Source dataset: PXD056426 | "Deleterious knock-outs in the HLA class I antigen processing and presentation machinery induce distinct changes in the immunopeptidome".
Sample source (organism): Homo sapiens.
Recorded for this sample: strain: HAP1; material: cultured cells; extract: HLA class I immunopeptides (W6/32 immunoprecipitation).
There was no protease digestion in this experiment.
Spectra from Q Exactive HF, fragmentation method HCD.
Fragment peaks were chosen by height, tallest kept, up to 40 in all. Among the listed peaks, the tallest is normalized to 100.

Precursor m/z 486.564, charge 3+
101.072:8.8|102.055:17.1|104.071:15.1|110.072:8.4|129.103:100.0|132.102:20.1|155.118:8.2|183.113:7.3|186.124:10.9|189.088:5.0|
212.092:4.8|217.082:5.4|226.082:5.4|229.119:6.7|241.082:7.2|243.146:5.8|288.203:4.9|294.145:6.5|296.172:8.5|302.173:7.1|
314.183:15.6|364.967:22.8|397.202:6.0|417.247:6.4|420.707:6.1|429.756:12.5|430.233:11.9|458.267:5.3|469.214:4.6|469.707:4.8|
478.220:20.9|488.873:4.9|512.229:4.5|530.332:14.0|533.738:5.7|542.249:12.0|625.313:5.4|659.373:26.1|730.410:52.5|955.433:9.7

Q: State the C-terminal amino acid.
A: Residue: leucine or isoleucine (L/I).

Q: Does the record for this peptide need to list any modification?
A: Modifications to report: none.

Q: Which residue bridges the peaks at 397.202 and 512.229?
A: The gap comes to 115.027. The residue that fits is aspartate (D), residue mass 115.027.

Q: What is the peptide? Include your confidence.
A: KMHDLNTDQENL (99%)

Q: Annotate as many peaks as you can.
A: 132.102 (y(1)) | 397.202 (b(3)) | 512.229 (b(4)) | 625.313 (b(5)) | 420.707 (b(7)^2) | 955.433 (b(8)) | 478.220 (b(8)^2) | 542.249 (b(9)^2) | 229.119 (y(2)-17) | 469.214 (b(8)-18^2) | 469.707 (b(8)-17^2) | 533.738 (b(9)-17^2) | 101.072 (imm. Q) | 102.055 (imm. E) | 110.072 (imm. H)

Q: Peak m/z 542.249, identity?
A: m/z 542.249 is labelled b(9)^2, which refers to the first 9 residues (KMHDLNTDQ), charge 2+.

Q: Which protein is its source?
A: Mitotic checkpoint protein BUB3 (BUB3, O43684), residues 80 to 91.

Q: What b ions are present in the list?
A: b3, b4, b5, b7, b8 and b9.